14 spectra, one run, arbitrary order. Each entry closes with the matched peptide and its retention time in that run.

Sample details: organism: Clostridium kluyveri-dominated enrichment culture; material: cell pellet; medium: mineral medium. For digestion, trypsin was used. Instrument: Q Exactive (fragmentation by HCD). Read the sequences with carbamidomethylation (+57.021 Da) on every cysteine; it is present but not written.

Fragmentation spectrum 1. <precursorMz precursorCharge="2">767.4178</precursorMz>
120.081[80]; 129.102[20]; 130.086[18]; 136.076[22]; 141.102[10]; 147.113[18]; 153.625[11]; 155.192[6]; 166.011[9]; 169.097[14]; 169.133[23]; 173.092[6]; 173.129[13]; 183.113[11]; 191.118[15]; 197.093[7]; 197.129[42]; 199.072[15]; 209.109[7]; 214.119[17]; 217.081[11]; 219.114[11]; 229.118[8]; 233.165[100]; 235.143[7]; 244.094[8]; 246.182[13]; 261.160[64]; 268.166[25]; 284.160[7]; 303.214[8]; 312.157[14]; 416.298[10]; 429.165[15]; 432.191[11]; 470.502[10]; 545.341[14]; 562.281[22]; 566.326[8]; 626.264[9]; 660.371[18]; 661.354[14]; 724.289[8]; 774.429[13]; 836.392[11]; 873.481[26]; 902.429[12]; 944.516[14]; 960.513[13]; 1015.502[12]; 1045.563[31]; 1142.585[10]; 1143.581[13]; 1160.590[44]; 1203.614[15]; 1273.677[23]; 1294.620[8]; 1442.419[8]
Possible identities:
  LFIDTANVDEIRK | confident
What each peak is:
ion	m/z
y1	147.113
y2	303.214
y3	416.298
y4	545.341
y5	660.371
y7	873.481
y8	944.516
y9	1045.563
y10	1160.590
y11	1273.677
b2	261.160
b6	661.354
y1-H2O	129.102
y1-NH3	130.086
y10-H2O	1142.585
a2	233.165
int(TA)	173.092
int(DT-H2O)	199.072
int(NV)	214.119
int(DT)	217.081
int(ID)	229.118
F immonium	120.081
y10-H2O isotope	1143.581
tR = 73.5 min

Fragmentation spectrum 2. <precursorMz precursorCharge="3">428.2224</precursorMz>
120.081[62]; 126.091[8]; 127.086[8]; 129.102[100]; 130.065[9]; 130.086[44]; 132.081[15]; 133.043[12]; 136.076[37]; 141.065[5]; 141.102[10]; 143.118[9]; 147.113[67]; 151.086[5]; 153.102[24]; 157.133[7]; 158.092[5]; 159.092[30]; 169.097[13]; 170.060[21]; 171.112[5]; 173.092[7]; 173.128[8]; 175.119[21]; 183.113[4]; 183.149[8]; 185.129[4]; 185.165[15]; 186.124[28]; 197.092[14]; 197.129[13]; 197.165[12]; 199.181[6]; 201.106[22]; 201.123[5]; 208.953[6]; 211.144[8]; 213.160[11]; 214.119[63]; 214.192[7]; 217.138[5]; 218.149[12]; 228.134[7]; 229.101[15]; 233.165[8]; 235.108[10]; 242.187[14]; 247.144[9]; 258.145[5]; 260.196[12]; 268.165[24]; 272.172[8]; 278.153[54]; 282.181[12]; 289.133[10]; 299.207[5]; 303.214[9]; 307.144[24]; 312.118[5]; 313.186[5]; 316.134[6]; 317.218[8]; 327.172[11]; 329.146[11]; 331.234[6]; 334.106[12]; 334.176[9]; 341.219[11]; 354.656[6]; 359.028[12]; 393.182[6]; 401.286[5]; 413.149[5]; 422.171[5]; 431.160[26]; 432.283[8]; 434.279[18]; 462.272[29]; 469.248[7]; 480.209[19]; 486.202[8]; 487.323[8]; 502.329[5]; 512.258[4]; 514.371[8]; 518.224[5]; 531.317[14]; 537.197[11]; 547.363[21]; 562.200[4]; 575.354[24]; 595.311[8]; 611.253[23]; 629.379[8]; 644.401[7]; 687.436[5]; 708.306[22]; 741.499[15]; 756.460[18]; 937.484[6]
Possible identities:
  KLGYIPMSDMK | confident
What each peak is:
ion	m/z
y1	147.113
y2	278.153
y3	393.182
y3^2+	197.092
y4	480.209
y5	611.253
y6	708.306
y6^2+	354.656
b2	242.187
b3	299.207
b4	462.272
b5	575.354
y1-H2O	129.102
y1-NH3	130.086
b3-NH3	282.181
b3-H2O^2+	141.102
a2	214.192
a4	434.279
a5	547.363
int(PMS)	316.134
int(MSD)	334.106
int(LGY)	334.176
int(PMSD)	431.160
int(PMSDM)	562.200
Y immonium	136.076
tR = 56.6 min

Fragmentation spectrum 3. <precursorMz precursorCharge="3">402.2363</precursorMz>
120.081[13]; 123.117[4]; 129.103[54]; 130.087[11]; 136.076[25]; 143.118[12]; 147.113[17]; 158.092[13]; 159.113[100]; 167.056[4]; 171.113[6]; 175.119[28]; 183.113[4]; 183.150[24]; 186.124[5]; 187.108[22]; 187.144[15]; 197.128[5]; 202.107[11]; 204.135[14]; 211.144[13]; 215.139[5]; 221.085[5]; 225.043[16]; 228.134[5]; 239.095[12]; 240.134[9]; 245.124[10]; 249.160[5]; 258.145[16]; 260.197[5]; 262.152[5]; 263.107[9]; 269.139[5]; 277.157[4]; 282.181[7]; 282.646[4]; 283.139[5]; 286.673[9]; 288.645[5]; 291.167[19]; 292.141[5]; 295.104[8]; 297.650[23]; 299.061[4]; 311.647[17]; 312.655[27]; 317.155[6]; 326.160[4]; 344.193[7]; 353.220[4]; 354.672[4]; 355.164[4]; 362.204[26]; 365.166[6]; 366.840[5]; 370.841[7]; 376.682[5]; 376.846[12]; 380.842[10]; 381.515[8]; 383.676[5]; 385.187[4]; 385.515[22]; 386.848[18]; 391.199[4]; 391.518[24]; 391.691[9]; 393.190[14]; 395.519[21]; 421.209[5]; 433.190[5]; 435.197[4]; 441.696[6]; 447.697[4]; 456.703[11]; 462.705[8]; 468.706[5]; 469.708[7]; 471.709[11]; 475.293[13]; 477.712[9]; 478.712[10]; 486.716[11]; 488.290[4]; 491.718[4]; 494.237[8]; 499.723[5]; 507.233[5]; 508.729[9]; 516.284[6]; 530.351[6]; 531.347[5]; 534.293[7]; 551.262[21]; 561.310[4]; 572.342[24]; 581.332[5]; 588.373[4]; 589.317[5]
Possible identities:
  EKYLVPLASGK | confident
What each peak is:
ion	m/z
y1	147.113
y2	204.135
y3	291.167
y4	362.204
y5	475.293
y6	572.342
y6^2+	286.673
b2	258.145
b3	421.209
b4	534.293
y1-H2O	129.103
y1-NH3	130.087
y2-H2O	186.124
y2-NH3	187.108
y4-H2O	344.193
b2-H2O	240.134
b4-H2O	516.284
int(PLA)	282.181
Y immonium	136.076
tR = 43.1 min

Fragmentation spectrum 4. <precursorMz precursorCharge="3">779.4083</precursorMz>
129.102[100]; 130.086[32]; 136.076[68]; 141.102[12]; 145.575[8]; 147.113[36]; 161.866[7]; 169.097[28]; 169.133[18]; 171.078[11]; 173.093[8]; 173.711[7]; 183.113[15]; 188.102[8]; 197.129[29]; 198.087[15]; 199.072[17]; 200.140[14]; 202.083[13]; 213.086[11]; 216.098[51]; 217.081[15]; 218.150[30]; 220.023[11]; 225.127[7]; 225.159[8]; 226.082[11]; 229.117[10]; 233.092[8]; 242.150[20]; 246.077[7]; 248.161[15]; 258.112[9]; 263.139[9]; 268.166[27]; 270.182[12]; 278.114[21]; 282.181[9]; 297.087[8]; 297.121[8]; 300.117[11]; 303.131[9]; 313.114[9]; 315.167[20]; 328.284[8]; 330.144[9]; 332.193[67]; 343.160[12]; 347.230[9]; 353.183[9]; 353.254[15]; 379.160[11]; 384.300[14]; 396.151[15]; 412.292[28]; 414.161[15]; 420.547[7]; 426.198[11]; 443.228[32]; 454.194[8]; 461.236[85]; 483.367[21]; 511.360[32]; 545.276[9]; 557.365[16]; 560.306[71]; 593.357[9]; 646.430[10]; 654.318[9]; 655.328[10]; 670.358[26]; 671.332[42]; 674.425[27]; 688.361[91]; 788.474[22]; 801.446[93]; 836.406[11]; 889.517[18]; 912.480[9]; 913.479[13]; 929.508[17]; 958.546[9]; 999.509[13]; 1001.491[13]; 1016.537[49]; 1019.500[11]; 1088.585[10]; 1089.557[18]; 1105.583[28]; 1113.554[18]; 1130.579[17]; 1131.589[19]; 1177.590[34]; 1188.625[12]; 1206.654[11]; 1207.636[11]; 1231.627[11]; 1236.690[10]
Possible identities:
  KLGIVYNTSETNSQIQVENAK | confident
What each peak is:
ion	m/z
y1	147.113
y2	218.150
y3	332.193
y4	461.236
y5	560.306
y6	688.361
y7	801.446
y8	929.508
y9	1016.537
y10	1130.579
y11	1231.627
y18^2+	1019.500
b4	412.292
b5	511.360
b6	674.425
b7	788.474
b8	889.517
b10	1105.583
y1-H2O	129.102
y1-NH3	130.086
y2-H2O	200.140
y3-NH3	315.167
y4-H2O	443.228
y6-H2O	670.358
y6-NH3	671.332
y8-NH3	912.480
y9-NH3	999.509
y10-NH3	1113.554
b2-NH3	225.159
b3-NH3	282.181
b3-H2O^2+	141.102
b9-H2O	958.546
b11-H2O	1188.625
a4	384.300
a5	483.367
a6	646.430
int(NT-CO)	188.102
int(NT-H2O)	198.087
int(SE-H2O)	199.072
int(NS)	202.083
int(NT)	216.098
int(SE)	217.081
int(VE)	229.117
int(QI)	242.150
int(VY)	263.139
int(GIV)	270.182
int(YN)	278.114
int(NTS)	303.131
int(VEN)	343.160
int(YNT)	379.160
Y immonium	136.076
y10 isotope	1131.589
tR = 65.1 min

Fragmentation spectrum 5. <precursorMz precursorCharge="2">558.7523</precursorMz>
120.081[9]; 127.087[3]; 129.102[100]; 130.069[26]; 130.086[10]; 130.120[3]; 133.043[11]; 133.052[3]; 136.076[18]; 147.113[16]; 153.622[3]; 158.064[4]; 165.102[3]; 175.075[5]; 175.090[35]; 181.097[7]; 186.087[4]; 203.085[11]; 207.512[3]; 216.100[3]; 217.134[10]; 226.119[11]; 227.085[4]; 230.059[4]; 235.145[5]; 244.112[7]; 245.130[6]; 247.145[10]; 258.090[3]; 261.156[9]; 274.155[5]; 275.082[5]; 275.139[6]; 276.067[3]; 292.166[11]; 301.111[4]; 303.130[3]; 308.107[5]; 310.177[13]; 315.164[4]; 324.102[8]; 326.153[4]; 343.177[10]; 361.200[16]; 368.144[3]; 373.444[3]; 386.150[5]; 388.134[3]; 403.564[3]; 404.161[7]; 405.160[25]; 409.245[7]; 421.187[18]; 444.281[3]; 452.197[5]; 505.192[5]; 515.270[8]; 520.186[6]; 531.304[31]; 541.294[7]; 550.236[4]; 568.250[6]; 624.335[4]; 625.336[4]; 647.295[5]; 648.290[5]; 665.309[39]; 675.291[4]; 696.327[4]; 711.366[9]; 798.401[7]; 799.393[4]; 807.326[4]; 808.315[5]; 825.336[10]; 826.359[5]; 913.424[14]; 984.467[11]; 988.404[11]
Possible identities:
  KYCPFCNK | confident
What each peak is:
ion	m/z
y1	147.113
y2	261.156
y3	421.187
y4	568.250
y5	665.309
y6	825.336
y7	988.404
b2	292.166
b3	452.197
y1-H2O	129.102
y1-NH3	130.086
y3-NH3	404.161
y6-NH3	808.315
b2-H2O	274.155
b2-NH3	275.139
prec-NH3^2+	550.236
int(CPF)	405.160
F immonium	120.081
C(cam) immonium	133.043
Y immonium	136.076
tR = 17.5 min

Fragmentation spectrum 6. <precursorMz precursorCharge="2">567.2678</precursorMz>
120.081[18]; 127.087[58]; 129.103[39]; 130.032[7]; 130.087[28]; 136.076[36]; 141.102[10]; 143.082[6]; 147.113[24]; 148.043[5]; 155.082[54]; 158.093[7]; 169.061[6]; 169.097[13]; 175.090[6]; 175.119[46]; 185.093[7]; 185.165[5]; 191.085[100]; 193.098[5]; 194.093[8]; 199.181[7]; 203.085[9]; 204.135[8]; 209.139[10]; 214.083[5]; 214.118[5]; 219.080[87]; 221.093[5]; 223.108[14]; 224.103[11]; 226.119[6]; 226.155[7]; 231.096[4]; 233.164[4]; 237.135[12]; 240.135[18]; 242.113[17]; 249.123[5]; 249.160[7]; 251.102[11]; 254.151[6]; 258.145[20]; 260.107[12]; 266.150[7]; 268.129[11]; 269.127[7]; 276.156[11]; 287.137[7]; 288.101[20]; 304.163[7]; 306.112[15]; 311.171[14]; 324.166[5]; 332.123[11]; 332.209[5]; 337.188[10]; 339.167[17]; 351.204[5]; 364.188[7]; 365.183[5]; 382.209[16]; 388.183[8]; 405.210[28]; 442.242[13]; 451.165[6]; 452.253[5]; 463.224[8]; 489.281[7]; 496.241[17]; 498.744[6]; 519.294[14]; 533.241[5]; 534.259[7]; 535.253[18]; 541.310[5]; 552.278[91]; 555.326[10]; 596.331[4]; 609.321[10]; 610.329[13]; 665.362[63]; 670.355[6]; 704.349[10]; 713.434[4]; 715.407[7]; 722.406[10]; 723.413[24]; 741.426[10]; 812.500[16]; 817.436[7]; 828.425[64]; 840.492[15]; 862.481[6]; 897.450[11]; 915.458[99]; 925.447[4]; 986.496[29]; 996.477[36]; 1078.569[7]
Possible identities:
  M(ox)ASYIFTER | confident
What each peak is:
ion	m/z
y1	175.119
y2	304.163
y3	405.210
y4	552.278
y5	665.362
y6	828.425
y7	915.458
y8	986.496
b2	219.080
b3	306.112
y1-NH3	158.093
y2-NH3	287.137
y3-NH3	388.183
y4-NH3	535.253
y4-NH3^2+	268.129
y7-H2O	897.450
b2-CH4SO	155.082
b3-CH4SO	242.113
b3-H2O	288.101
b4-H2O	451.165
a2	191.085
int(SY-CO)	223.108
int(TE)	231.096
int(FT)	249.123
int(SY)	251.102
int(SYI)	364.188
F immonium	120.081
Y immonium	136.076
tR = 52.0 min

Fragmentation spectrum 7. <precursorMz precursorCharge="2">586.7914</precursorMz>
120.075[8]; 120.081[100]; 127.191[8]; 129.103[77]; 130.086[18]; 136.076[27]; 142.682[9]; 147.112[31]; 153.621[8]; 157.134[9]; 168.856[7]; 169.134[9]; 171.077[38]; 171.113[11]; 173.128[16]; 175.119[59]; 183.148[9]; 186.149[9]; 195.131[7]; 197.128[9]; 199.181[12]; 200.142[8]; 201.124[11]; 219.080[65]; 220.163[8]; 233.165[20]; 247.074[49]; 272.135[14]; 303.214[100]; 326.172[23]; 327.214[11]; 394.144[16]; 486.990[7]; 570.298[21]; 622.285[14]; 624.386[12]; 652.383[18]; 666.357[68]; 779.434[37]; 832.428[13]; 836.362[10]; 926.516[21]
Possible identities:
  DMFIFTDKR | confident
What each peak is:
ion	m/z
y1	175.119
y2	303.214
y5	666.357
y6	779.434
y7	926.516
b2	247.074
b3	394.144
a2	219.080
F immonium	120.081
tR = 73.0 min

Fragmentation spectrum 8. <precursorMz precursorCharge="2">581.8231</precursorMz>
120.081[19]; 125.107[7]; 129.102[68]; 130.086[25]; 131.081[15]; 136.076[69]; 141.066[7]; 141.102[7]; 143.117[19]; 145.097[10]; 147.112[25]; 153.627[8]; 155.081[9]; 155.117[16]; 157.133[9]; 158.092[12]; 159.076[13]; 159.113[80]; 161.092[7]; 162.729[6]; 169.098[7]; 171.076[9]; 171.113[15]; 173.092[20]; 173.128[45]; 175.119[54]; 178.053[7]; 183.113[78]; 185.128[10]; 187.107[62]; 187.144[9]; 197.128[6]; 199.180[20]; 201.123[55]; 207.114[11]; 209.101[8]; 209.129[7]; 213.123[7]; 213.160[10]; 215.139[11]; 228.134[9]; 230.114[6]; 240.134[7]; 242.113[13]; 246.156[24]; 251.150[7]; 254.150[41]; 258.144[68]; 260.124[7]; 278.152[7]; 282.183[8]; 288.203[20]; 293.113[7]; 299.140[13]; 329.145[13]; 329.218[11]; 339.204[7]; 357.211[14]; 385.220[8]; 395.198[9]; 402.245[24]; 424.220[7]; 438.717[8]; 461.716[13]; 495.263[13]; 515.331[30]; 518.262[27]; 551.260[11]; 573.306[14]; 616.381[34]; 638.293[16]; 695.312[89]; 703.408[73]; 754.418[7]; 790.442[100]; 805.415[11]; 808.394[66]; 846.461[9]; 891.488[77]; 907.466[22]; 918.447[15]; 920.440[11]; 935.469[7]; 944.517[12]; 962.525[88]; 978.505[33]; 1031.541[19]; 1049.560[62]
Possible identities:
  LSATSSTLNLR | confident
What each peak is:
ion	m/z
y1	175.119
y2	288.203
y3	402.245
y4	515.331
y5	616.381
y6	703.408
y7	790.442
y8	891.488
y9	962.525
y10	1049.560
b2	201.123
y1-NH3	158.092
y3-NH3	385.220
y9-H2O	944.517
y10-H2O	1031.541
b2-H2O	183.113
b3-H2O	254.150
a2	173.128
prec-NH3^2+	573.306
int(SA-CO)	131.081
int(SA-H2O)	141.066
int(AT-CO)	145.097
int(AT-H2O)	155.081
int(SA)	159.076
int(AT)	173.092
int(TL-CO)	187.144
int(TL-H2O)	197.128
int(TL)	215.139
int(LN)	228.134
int(SAT-H2O)	242.113
int(SAT)	260.124
tR = 47.7 min

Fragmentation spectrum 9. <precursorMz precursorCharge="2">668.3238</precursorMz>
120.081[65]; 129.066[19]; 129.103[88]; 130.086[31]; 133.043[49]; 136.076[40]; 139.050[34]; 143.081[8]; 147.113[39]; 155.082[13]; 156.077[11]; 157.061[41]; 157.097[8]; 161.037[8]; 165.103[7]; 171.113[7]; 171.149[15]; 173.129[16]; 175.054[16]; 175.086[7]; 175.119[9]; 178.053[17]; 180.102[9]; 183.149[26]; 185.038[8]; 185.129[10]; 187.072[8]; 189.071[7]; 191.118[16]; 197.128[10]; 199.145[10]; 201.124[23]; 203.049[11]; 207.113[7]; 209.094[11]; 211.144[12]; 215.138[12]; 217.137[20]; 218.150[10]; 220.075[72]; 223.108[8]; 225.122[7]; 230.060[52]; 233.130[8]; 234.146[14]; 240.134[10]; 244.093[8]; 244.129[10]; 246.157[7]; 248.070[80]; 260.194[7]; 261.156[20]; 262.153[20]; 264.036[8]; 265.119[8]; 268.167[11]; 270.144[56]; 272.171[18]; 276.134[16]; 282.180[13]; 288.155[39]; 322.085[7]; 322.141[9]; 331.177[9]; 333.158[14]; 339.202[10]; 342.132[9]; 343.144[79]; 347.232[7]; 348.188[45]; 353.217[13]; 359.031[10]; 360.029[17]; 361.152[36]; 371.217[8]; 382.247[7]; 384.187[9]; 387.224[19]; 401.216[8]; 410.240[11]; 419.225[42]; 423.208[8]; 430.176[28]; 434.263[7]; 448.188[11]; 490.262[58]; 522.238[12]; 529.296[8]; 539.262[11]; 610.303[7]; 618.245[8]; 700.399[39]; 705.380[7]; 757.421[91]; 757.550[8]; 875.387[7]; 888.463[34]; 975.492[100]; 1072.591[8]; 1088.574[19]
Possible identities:
  CSISMGPIAASNK | confident
What each peak is:
ion	m/z
y1	147.113
y2	261.156
y3	348.188
y4	419.225
y5	490.262
y7	700.399
y8	757.421
y9	888.463
y10	975.492
y11	1088.574
b2	248.070
b3	361.152
b4	448.188
y1-H2O	129.103
y1-NH3	130.086
y2-NH3	244.129
y4-H2O	401.216
b2-H2O	230.060
b3-H2O	343.144
b4-H2O	430.176
a1	133.043
a2	220.075
a3	333.158
int(AA)	143.081
int(GP)	155.082
int(SI-CO)	173.129
int(PI-CO)	183.149
int(IA)	185.129
int(SI)	201.124
int(PI)	211.144
int(GPI)	268.167
int(SIS-H2O)	270.144
int(PIA)	282.180
int(SIS)	288.155
int(GPIA)	339.202
int(PIAA)	353.217
tR = 51.7 min

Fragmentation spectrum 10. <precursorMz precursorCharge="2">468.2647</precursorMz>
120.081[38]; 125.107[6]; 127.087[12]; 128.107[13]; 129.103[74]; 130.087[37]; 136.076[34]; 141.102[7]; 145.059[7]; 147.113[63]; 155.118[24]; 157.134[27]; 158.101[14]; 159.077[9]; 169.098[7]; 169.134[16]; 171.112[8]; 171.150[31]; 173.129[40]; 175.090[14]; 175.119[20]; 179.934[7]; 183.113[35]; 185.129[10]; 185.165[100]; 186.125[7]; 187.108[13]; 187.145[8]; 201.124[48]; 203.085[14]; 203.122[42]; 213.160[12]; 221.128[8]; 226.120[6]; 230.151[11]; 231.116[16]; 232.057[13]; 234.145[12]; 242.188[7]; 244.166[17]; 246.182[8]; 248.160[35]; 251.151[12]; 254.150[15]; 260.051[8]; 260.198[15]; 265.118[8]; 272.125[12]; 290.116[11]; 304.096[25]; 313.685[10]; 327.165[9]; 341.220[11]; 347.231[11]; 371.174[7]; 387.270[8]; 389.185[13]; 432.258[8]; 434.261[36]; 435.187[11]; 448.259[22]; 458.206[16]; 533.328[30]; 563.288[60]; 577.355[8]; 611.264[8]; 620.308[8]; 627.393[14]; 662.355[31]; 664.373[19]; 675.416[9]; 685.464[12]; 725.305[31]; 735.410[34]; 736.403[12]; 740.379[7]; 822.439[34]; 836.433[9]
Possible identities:
  LSAMVSVTK | confident
What each peak is:
ion	m/z
y1	147.113
y2	248.160
y3	347.231
y4	434.261
y5	533.328
y6	664.373
y7	735.410
y8	822.439
b2	201.124
y1-H2O	129.103
y1-NH3	130.087
y2-H2O	230.151
b2-H2O	183.113
b3-H2O	254.150
a2	173.129
a3	244.166
int(SAM)	290.116
int(SAMV)	389.185
tR = 37.0 min

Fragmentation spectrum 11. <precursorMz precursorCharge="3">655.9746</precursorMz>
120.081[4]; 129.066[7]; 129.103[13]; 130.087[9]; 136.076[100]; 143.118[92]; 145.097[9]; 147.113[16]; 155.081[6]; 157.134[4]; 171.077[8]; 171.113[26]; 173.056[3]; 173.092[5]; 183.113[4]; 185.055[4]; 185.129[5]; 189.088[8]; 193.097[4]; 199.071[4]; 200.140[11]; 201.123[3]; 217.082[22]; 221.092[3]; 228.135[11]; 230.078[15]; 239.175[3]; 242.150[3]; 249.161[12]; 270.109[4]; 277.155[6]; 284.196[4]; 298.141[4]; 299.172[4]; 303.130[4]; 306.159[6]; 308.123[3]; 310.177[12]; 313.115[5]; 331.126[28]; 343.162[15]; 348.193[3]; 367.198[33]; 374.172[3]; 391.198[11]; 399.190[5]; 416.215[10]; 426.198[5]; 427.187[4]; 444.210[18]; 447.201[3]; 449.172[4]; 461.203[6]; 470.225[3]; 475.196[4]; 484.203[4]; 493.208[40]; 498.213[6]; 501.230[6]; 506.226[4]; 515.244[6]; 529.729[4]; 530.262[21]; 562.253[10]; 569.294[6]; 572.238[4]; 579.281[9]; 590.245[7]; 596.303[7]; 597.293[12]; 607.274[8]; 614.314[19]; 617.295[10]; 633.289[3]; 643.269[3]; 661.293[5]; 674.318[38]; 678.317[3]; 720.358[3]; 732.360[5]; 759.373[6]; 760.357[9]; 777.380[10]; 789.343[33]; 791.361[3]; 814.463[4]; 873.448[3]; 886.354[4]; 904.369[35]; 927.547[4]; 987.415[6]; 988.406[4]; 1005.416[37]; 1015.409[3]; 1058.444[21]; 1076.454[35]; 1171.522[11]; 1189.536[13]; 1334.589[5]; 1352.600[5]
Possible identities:
  AVTDNLYIATDDGSYGYK | confident
What each peak is:
ion	m/z
y1	147.113
y2	310.177
y3	367.198
y4	530.262
y5	617.295
y6	674.318
y7	789.343
y8	904.369
y9	1005.416
y10	1076.454
y11	1189.536
y12	1352.600
b2	171.113
b5	501.230
b6	614.314
b7	777.380
y1-H2O	129.103
y1-NH3	130.087
y8-H2O	886.354
y9-H2O	987.415
y10-H2O	1058.444
y10-H2O^2+	529.729
y11-H2O	1171.522
y12-H2O	1334.589
b5-NH3	484.203
b6-H2O	596.303
b6-NH3	597.293
b7-H2O	759.373
b7-NH3	760.357
a2	143.118
int(AT-CO)	145.097
int(AT-H2O)	155.081
int(IA-CO)	157.134
int(DG)	173.056
int(AT)	173.092
int(VT-H2O)	183.113
int(IA)	185.129
int(TD-CO)	189.088
int(YG-CO)	193.097
int(TD-H2O)	199.071
int(NL-CO)	200.140
int(VT)	201.123
int(TD)	217.082
int(YG)	221.092
int(NL)	228.135
int(DN)	230.078
int(LY-CO)	249.161
int(LY)	277.155
int(GSY)	308.123
int(TDN-H2O)	313.115
int(TDN)	331.126
int(DNL)	343.162
int(YIA)	348.193
int(NLY)	391.198
int(TDNL)	444.210
int(DNLY)	506.226
Y immonium	136.076
tR = 88.1 min

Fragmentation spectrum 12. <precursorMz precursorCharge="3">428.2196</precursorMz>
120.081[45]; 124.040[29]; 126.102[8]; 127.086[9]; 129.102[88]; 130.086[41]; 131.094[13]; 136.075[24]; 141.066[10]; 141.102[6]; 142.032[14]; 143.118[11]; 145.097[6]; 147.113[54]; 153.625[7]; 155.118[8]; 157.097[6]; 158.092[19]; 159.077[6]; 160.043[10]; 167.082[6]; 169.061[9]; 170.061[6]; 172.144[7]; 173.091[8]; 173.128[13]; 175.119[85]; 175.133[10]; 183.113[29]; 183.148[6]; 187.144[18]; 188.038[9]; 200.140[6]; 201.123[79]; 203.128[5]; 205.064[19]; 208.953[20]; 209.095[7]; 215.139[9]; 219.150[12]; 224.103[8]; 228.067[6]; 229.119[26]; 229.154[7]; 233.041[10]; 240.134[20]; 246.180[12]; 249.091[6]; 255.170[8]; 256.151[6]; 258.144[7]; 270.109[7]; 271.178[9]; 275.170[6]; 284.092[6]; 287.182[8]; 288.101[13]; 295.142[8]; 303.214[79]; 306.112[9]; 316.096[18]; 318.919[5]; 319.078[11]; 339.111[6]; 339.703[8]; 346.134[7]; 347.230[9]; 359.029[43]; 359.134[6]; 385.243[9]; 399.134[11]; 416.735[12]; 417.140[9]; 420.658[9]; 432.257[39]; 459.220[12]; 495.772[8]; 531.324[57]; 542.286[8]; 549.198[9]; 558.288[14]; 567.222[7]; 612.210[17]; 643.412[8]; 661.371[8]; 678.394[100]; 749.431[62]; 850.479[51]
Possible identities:
  VEGM(ox)TAFVEKR | confident
What each peak is:
ion	m/z
y1	175.119
y2	303.214
y3	432.257
y4	531.324
y5	678.394
y5^2+	339.703
y6	749.431
y7	850.479
b2	229.119
y1-NH3	158.092
y5-NH3	661.371
y7-H2O^2+	416.735
a2	201.123
a3	258.144
int(TA-CO)	145.097
int(TA)	173.091
int(GM(ox))	205.064
int(M(ox)T)	249.091
int(GM(ox)T-H2O)	288.101
int(GM(ox)T)	306.112
F immonium	120.081
tR = 23.4 min

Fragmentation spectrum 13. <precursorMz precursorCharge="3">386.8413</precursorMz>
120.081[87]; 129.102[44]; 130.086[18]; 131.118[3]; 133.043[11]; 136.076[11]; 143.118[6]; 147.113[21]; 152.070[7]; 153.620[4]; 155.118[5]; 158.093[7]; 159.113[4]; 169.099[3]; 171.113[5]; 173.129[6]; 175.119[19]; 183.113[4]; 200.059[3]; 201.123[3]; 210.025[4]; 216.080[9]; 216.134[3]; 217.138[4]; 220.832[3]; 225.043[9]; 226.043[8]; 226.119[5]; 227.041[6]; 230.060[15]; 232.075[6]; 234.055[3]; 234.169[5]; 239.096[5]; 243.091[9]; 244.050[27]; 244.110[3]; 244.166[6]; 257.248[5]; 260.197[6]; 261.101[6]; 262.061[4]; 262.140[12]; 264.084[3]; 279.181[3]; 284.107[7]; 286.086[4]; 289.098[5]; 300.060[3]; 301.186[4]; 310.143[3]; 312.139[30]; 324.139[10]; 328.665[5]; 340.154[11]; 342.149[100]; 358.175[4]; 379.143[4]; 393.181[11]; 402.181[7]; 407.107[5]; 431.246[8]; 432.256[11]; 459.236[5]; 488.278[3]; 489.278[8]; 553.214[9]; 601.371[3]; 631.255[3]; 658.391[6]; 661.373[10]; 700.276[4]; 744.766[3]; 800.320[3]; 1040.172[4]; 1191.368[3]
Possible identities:
  KVCAFCMDK | confident
What each peak is:
ion	m/z
y1	147.113
y2	262.140
y3	393.181
y4	553.214
y5	700.276
b4	459.236
y1-H2O	129.102
y1-NH3	130.086
a4	431.246
int(CAF)	379.143
int(CMD)	407.107
F immonium	120.081
C(cam) immonium	133.043
tR = 26.4 min

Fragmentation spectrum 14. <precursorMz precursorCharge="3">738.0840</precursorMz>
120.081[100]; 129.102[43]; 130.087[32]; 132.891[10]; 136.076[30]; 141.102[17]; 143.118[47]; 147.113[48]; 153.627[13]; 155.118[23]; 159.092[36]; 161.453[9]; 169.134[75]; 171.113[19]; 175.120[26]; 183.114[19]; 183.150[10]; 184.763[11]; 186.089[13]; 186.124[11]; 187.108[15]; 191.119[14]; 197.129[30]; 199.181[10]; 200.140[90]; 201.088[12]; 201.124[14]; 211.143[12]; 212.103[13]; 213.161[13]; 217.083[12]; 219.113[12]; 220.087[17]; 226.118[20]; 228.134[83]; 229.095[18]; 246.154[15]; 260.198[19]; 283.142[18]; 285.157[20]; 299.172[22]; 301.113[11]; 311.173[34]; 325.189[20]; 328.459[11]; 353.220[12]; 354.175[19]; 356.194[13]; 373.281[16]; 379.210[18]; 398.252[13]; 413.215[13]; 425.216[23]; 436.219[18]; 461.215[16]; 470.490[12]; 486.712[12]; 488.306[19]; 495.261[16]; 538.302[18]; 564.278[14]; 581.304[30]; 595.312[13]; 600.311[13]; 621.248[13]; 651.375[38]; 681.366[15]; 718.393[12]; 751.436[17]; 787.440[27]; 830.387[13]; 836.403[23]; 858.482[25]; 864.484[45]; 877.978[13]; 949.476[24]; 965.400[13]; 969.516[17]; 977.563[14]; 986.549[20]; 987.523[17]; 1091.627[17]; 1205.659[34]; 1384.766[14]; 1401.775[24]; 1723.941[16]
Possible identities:
  NIQGVSVIPVNNLNVYDLLK | confident
What each peak is:
ion	m/z
y1	147.113
y2	260.198
y3	373.281
y4	488.306
y5	651.375
y7	864.484
y8	977.563
y10	1205.659
y12	1401.775
b2	228.134
b3	356.194
b4	413.215
y1-H2O	129.102
y1-NH3	130.087
b5-NH3	495.261
b6-H2O	581.304
a2	200.140
int(QGV)	285.157
int(IQG)	299.172
int(PVN)	311.173
int(PVNN)	425.216
int(PVNNL)	538.302
Y immonium	136.076
tR = 118.6 min